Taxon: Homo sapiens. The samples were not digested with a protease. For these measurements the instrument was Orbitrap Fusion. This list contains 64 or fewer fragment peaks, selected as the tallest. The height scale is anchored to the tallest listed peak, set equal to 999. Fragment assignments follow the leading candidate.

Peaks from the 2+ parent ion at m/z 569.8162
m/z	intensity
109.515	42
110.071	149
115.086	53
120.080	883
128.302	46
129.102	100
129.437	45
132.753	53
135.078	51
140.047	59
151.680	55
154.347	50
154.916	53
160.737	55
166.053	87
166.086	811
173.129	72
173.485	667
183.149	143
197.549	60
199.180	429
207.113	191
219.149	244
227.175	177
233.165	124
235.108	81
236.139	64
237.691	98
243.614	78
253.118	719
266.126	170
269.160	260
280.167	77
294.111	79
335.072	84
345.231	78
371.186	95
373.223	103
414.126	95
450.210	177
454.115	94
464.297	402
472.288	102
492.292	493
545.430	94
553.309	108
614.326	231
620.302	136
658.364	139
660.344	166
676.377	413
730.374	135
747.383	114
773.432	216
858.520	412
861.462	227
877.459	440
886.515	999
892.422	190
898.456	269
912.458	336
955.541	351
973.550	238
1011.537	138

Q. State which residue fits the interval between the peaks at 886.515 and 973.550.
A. A residue mass of 87.032, that of serine (S), matches the observed gap of 87.035.

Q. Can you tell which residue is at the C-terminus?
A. Phenylalanine [F].

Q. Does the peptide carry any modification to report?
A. None.

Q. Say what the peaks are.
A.
166.086,y1 +F
253.118,y2 +S
912.458,y9
227.175,b2 +LL
492.292,b5 +GAH
676.377,b7 +PS
773.432,b8 +P
886.515,b9 +L
973.550,b10 +S
235.108,y2-18
658.364,b7-18
955.541,b10-18
199.180,a2
464.297,a5
858.520,a9
266.126,GAH internal
110.071,Imm-H
120.080,Imm-F

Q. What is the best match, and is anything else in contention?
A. LLGAHPSPLSF
How sure: secure
Competing matches: none